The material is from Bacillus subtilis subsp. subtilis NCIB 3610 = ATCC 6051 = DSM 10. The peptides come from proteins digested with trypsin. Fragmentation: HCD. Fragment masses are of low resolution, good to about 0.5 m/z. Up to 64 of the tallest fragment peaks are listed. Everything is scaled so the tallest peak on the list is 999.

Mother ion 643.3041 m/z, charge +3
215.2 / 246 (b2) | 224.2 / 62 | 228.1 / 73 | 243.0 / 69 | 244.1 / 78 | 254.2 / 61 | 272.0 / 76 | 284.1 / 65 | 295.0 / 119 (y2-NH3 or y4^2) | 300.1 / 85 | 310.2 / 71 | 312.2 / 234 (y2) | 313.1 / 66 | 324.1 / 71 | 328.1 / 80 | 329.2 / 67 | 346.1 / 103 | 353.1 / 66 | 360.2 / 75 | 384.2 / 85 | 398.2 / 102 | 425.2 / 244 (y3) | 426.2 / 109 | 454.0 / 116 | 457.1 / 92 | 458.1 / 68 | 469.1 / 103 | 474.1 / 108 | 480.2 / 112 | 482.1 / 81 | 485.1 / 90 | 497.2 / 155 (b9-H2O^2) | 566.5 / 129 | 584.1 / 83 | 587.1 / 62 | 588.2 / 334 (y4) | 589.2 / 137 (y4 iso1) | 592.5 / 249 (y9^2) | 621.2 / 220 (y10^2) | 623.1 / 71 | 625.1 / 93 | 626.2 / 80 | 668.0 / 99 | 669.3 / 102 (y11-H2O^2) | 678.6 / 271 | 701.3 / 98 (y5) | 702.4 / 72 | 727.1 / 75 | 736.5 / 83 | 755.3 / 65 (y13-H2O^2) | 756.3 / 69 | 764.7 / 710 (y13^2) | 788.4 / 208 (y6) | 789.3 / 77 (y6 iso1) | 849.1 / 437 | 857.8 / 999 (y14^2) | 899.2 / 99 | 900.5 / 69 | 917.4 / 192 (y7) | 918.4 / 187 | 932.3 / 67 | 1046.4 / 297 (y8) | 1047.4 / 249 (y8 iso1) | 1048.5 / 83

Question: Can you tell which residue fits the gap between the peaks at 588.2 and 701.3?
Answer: For a gap of 113.1, the match is leucine or isoleucine (L/I), with residue mass 113.1.

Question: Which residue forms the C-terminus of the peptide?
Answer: Arginine, i.e. R.

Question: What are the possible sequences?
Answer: TLWGDDGHEESIYLHR, probability 99%

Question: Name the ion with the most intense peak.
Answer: The peak at m/z 857.8 comes from y14^2, that is, the last 14 residues (WGDDGHEESIYLHR), charge 2+.